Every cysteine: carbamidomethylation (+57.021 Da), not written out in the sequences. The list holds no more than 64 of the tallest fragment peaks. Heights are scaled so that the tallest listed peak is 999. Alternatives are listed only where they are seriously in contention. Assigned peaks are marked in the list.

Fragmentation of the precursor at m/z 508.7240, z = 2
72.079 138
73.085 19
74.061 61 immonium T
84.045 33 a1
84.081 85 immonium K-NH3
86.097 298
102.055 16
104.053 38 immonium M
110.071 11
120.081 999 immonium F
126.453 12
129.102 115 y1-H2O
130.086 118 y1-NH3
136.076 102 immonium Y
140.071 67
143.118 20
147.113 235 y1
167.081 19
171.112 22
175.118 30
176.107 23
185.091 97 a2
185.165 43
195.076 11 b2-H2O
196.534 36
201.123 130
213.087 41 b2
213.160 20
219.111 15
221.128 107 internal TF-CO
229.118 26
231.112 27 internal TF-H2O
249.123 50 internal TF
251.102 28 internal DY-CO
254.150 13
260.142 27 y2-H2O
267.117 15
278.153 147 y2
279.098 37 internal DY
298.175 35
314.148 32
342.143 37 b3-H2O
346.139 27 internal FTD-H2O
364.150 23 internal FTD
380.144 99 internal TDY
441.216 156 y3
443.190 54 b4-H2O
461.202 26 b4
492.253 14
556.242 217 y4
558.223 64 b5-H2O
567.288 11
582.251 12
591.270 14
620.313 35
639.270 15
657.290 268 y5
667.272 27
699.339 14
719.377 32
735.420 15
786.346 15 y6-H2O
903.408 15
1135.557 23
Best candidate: [-17.0265]-QTFTDYMK, confident
Molecular formula: C46H65N9O15S
Error: +1.3 ppm
Matched intensity: 73%
Bonds covered: 6 of 7
Protein: Fe2OG dioxygenase domain-containing protein (SMACR_05760, A0A8S8ZJZ9)
Residues: 135-142
Organism: Sordaria macrospora
Measured neutral mass: 1015.433 Da
Order taken from the database: Q1-T2

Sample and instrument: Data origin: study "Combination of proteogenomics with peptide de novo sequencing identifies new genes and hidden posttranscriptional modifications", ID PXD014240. Organism: Sordaria macrospora. Recorded for this sample: strain: R19027 (wild type); genotype: wild type; genome: PRJNA391581; material: mycelium; time: 7 days; medium: BMM liquid medium; method: trypsin digestion, pH 8. Peptides were produced with trypsin as the protease.